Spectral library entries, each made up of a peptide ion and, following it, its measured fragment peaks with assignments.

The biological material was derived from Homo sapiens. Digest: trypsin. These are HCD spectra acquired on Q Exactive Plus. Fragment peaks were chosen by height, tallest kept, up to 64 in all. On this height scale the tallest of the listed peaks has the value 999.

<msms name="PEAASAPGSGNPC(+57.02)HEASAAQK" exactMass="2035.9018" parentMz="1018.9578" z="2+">
<masses>147.112 167.842 167.855 167.966 199.107 201.085 212.103 227.102 238.119 244.129 257.159 258.145 275.171 298.139 301.151 341.181 346.207 367.161 369.176 385.174 396.149 413.178 417.245 428.215 438.198 456.210 481.239 499.250 504.273 509.234 527.244 575.311 704.361 747.324 753.294 755.837 791.360 807.318 824.341 841.410 936.362 939.410 952.391 1000.937 1007.399 1009.956 1010.934 1094.432 1098.495 1147.460 1165.472 1236.503 1269.558 1356.589 1364.561 1382.582 1413.629 1492.657 1493.646 1510.666 1581.710 1582.720 1668.738 1740.757</masses>
<heights>32 25 47 31 159 28 29 414 30 30 64 61 72 718 30 74 70 161 301 61 27 105 59 31 332 146 34 145 106 218 154 113 106 27 25 275 32 69 25 88 108 59 31 27 86 31 57 29 307 59 97 124 97 62 110 29 69 86 144 999 120 131 147 52</heights>
<assignment>"y1" "" "" "" "a2" "int. EA" "int. NP" "b2" "" "" "y2-H2O" "y2-NH3" "y2" "b3" "int. AASA" "a4" "y3" "" "b4" "" "" "int. PGSGN" "y4" "a5" "b5-H2O" "b5" "" "a6" "y5" "b6-H2O" "b6" "y6" "y7" "y15-NH3²⁺" "" "y15²⁺" "y16²⁺" "" "" "y8" "" "b11" "" "" "" "precursor-H2O²⁺" "" "" "y10" "" "" "" "y12" "y13" "" "" "y14" "y15-H2O" "y15-NH3" "y15" "y16" "y16 iso1" "y17" ""</assignment>
</msms>
Conf.: 0.99

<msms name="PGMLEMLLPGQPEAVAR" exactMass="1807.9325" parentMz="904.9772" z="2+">
<masses>127.664 148.061 155.081 156.009 166.974 175.118 210.024 225.042 239.095 286.122 355.071 359.029 367.902 371.210 416.260 429.087 482.246 510.238 528.246 583.289 606.731 628.132 632.121 642.352 659.287 744.373 772.366 843.202 924.489 1037.570 1038.568 1150.653 1151.659 1230.059 1282.703 1411.747 1700.883</masses>
<heights>43 47 177 47 40 49 204 45 71 315 66 196 43 78 75 53 57 53 75 58 47 47 47 90 72 83 79 50 999 243 255 71 228 52 191 69 65</heights>
<assignment>"" "" "b2" "" "" "y1" "" "" "" "b3" "" "" "" "" "y4" "" "" "b5-H2O" "b5" "" "" "" "" "y6" "b6" "a7" "b7" "" "y9" "y10" "y10 iso1" "y11" "" "" "" "" ""</assignment>
</msms>
Conf.: 0.99

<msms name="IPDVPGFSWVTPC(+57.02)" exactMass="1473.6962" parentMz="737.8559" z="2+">
<masses>120.080 130.064 133.042 155.080 159.090 162.020 171.112 172.106 179.047 193.095 199.106 210.023 213.085 274.116 274.152 276.098 278.094 284.158 302.147 312.151 326.168 371.168 377.144 389.176 397.242 425.235 456.221 529.250 547.260 557.248 575.253 585.294 613.290 646.326 656.313 674.322 700.322 757.357 775.364 795.391 813.405 1032.449</masses>
<heights>12 21 16 28 35 19 21 15 321 82 20 24 57 18 18 999 23 15 44 58 56 31 84 37 28 29 12 11 31 23 50 12 14 28 18 51 11 40 16 13 12 12</heights>
<assignment>"F immonium" "" "C(cam) immonium" "int. PG" "W immonium" "" "int. TP-CO" "" "y1" "" "int. TP" "" "int. PD" "int. SW" "" "y2" "" "" "int. PGF" "int. PDV" "b3" "" "y3" "int. PGFS" "a4" "b4" "" "" "" "" "int. PGFSW" "" "int. PDVPGF" "" "" "int. PGFSWV" "" "" "" "b8-H2O" "b8" "y9-H2O"</assignment>
</msms>
Conf.: 0.99

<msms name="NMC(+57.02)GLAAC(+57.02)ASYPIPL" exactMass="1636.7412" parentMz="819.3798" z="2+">
<masses>120.079 133.041 136.074 160.041 178.051 183.148 210.023 211.141 229.152 246.087 251.101 372.129 406.114 463.144 548.224 569.248 576.221 630.227 647.253 701.268 718.294 843.377 948.156</masses>
<heights>21 17 93 12 61 83 119 18 999 10 11 14 11 13 14 10 21 39 21 40 11 11 11</heights>
<assignment>"" "C(cam) immonium" "Y immonium" "" "" "" "" "y2-H2O" "y2" "b2" "int. SY" "" "b3" "b4" "a5" "" "b5" "b6-NH3" "b6" "b7-NH3" "b7" "" ""</assignment>
</msms>
Conf.: 0.99

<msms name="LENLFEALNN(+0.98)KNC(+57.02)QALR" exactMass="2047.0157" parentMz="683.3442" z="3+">
<masses>149.045 160.043 167.055 175.118 176.020 178.053 178.067 197.606 200.139 201.124 210.025 211.009 211.467 215.139 221.084 225.042 227.176 228.134 239.095 241.998 243.133 244.093 244.127 247.128 249.123 249.159 277.118 285.010 288.203 299.060 340.397 341.017 348.154 355.070 357.174 359.028 359.239 418.993 429.088 437.236 445.238 452.177 521.227 526.810 560.271 583.272 647.333 698.290 707.354 722.432 741.334 761.372 762.364 773.400 836.367 889.465 986.474 1004.491 1093.527 1118.542 1119.528 1231.627 1302.647 1351.473</masses>
<heights>41 61 37 207 56 330 39 33 212 46 661 59 35 421 89 149 44 77 239 54 306 57 54 79 137 60 166 70 54 168 42 146 158 370 275 999 40 63 591 225 54 66 45 73 47 48 73 47 51 44 58 319 62 54 41 203 55 224 51 278 72 46 51 48</heights>
<assignment>"" "" "" "y1" "" "" "" "" "" "" "" "" "" "a2" "" "" "" "" "" "" "b2" "" "" "" "" "" "" "" "y2" "" "" "" "int. FEA" "" "b3" "" "y3" "" "" "" "y7²⁺" "" "" "" "" "" "y5" "" "y12-H2O²⁺" "" "" "y6" "" "" "" "y7" "" "y8" "" "y9" "" "y10" "y11" ""</assignment>
</msms>
Conf.: 0.95